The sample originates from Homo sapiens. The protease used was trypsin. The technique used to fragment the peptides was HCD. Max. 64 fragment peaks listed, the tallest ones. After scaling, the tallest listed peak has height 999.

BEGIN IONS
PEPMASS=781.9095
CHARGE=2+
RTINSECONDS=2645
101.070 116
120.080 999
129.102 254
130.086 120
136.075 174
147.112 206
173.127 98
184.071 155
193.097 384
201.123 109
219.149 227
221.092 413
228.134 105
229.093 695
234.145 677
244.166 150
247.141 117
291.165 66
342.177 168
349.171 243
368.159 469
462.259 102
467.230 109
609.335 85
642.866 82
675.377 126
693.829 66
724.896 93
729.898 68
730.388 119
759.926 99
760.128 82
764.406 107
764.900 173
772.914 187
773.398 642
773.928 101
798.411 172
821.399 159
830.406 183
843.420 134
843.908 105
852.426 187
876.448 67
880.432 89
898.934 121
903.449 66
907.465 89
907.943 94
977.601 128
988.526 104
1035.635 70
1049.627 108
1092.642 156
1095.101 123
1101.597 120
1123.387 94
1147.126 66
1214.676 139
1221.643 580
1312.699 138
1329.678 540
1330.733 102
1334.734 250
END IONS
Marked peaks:
mz,ion
147.112,y1 +K
234.145,y2 +S
349.171,y3 +D
462.259,y4 +L
609.335,y5 +F
1221.643,y10
1334.734,y11 +I
724.896,y12^2+ +N
229.093,b2 +NN
342.177,b3 +I
1329.678,b11
129.102,y1-H2O
130.086,y1-NH3
772.914,parent-H2O^2+
773.398,parent-NH3^2+
228.134,int. NI
120.080,immonium F
Match: NNIEDVRLFLDSK
P(correct): 0.99
Also possible: none in contention
Monoisotopic mass: 1561.8100 Da; Precursor mass error: -3.6 ppm; Explained intensity: 48%; Protein: Cyclin-G-associated kinase (GAK, O14976); Protein positions: 433-445; Protein's organism: Homo sapiens; Residues whose order the peaks leave open: E4-L8